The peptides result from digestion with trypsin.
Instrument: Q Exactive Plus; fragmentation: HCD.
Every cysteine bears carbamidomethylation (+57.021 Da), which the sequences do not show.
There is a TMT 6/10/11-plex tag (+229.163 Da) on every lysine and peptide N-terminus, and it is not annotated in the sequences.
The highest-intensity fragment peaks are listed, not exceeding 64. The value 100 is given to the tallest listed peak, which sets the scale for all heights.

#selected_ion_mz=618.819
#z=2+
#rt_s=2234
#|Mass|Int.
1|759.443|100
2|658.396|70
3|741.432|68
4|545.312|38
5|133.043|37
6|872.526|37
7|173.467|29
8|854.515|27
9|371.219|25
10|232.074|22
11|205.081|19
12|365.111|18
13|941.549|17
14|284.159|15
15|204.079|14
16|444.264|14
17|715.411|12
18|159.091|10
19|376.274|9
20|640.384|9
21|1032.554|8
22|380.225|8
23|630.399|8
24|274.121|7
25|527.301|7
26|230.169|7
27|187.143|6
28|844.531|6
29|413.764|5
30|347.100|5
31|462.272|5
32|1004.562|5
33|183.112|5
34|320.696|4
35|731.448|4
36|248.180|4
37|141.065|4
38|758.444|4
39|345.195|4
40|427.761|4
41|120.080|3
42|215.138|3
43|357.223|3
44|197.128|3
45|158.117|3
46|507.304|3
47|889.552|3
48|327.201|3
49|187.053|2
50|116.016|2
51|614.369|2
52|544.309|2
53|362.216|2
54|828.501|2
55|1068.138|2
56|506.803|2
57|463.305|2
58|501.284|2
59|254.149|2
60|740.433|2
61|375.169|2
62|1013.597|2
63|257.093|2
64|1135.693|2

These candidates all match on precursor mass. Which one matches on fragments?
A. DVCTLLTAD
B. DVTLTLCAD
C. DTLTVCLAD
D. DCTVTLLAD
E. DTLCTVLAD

B, i.e. DVTLTLCAD. Number of matched b and y ions: 4 for A, 9 for B, 4 for C, 3 for D and 3 for E.

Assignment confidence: secure, 99%
Identified fragments:
- C(cam) immonium, 133.043
- internal TL-CO, 187.143
- internal TL-H2O, 197.128
- internal CA-CO, 204.079
- y2, 205.081
- internal TL, 215.138
- cleaved tag, 230.169
- internal CA, 232.074
- internal LC, 274.121
- b1, 345.195
- y3-H2O, 347.100
- y3, 365.111
- internal TLC, 375.169
- b2, 444.264
- b3-H2O, 527.301
- b3, 545.312
- a4, 630.399
- b4-H2O, 640.384
- b4, 658.396
- a5, 731.448
- b5-H2O, 741.432
- b5, 759.443
- a6, 844.531
- b6-H2O, 854.515
- b6, 872.526
- a7, 1004.562
- b7, 1032.554